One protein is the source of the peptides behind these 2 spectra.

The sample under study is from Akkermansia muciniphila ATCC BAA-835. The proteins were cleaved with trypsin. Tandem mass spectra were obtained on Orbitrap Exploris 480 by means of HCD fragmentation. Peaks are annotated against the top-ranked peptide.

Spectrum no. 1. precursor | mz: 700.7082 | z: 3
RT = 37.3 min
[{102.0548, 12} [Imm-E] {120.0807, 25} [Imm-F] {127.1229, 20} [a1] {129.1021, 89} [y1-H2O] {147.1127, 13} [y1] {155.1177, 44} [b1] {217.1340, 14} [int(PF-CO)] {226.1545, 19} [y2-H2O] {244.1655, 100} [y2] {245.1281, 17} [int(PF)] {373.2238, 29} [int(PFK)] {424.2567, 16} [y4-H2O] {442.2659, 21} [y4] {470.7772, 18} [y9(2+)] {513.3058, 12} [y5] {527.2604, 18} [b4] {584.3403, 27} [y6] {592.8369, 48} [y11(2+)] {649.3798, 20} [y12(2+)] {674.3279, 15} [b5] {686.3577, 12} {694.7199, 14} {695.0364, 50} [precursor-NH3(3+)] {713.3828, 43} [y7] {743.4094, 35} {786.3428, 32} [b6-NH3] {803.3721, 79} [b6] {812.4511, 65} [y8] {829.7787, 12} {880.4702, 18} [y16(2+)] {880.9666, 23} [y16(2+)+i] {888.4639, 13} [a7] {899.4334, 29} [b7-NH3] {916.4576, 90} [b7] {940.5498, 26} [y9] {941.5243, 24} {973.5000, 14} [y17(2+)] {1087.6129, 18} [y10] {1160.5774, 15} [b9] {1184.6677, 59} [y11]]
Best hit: [Delta:H(2)C(2)]-KWADFEIPFKVEAAPTPK 0.90

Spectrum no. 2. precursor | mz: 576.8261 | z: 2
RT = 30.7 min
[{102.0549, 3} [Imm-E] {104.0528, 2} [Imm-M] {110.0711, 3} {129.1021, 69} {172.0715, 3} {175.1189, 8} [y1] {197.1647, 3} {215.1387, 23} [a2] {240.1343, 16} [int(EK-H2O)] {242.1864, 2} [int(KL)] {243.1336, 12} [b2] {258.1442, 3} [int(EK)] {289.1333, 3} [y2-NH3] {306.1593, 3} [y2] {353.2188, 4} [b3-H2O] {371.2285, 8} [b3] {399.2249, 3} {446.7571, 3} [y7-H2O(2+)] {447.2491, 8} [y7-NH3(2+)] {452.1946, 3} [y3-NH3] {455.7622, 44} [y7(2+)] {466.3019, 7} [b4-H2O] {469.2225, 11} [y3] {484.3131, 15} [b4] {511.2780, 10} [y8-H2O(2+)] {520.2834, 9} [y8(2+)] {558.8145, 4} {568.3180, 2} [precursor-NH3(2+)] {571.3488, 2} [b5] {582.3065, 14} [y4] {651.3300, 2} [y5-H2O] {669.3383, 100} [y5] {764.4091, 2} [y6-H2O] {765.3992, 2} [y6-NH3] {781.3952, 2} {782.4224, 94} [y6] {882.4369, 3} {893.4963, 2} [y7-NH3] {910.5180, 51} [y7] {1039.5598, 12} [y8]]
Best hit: LEKLSLYMR 0.99

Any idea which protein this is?
Uncharacterized protein (Amuc_1102, B2UR43).

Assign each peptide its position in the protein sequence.
LEKLSLYMR (37-45), KWADFEIPFKVEAAPTPK (64-81).

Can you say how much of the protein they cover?
Together they cover 27 out of 238 residues (11%).